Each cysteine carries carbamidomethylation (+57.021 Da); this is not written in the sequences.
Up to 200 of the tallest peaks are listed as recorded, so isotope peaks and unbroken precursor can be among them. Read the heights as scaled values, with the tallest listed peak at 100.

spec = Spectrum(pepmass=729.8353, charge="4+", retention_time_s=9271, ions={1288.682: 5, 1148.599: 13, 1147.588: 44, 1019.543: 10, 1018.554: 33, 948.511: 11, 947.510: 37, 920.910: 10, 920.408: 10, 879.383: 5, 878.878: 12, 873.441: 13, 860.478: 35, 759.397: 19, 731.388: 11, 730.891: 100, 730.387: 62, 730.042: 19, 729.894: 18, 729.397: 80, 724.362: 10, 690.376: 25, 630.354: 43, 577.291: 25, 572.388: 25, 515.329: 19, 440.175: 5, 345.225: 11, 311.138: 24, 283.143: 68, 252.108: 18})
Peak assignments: 345.225 y3 +VAR, 515.329 y5 +GL, 630.354 y6 +N[+0.9840], 759.397 y7 +E, 873.441 y8 +N, 878.878 b17(2+), 920.408 b18-18(2+), 879.383 b17(2+) iso1, 920.910 b18-18(2+) iso1
Candidates, best first:
1. SVMTFGVSHHLDADGSDTWNEN[+0.9840]GLVAR [toss-up]

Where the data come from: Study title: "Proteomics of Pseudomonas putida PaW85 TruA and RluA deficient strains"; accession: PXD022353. Material from Pseudomonas putida KT2440 was analysed. Sample details: strain: PaW85 (KT2440 isogenic); material: whole cells; genotype: rluA deletion; medium: M9 glucose + casamino acids; time: mid-log phase. Proteins were cut into peptides with trypsin. The peptides were measured on LTQ Orbitrap XL.